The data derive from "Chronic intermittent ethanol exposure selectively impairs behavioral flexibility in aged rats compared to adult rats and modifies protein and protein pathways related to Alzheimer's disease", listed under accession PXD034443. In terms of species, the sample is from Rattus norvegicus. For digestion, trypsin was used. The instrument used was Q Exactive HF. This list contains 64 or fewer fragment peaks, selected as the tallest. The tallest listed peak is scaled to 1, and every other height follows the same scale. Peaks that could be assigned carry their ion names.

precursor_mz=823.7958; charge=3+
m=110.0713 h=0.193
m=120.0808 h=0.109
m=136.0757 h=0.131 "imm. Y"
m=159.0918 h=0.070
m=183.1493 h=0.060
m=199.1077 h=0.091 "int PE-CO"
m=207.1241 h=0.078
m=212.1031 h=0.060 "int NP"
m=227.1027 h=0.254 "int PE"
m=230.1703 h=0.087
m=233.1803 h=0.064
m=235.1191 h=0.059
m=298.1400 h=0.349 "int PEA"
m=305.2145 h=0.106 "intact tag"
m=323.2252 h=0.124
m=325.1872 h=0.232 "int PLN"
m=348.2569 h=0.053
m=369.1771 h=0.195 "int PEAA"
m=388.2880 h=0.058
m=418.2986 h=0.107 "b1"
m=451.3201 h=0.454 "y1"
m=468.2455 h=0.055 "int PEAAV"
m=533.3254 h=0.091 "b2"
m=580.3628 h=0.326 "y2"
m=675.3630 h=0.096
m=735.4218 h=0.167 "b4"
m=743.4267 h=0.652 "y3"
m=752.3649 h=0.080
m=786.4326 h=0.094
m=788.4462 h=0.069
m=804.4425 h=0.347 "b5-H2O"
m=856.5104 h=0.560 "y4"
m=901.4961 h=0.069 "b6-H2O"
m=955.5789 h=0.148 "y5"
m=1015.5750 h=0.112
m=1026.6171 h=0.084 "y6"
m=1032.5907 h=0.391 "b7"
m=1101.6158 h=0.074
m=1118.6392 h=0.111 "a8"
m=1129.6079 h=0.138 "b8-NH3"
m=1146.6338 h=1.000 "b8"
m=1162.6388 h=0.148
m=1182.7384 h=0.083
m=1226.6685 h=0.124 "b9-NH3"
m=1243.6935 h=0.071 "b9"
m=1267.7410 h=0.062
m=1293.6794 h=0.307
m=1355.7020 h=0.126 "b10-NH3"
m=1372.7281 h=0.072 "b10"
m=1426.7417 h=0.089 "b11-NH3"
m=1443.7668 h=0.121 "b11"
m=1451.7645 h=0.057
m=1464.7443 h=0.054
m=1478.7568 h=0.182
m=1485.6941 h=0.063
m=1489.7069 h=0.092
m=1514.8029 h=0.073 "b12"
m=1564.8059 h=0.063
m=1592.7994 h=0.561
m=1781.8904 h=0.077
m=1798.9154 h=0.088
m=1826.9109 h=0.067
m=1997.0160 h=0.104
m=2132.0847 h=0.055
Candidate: (+304.21)-IDTTSPLNPEAAVLYEK(+304.21)
Confidence: almost certain, 99%
PTMs: a TMTpro tag on the N-terminus and a TMTpro tag on K17
Chemical formula: C99[13C]14H183N21[15N]4O35
Calculated monoisotopic mass: 2468.3660 Da
Explained intensity: 66%
Backbone bonds with an ion: 13 of 16
Protein match: AKT-interacting protein (Aktip, Q5FVH4)
Organism: Rattus norvegicus
Stretches of unproven order: S5-L7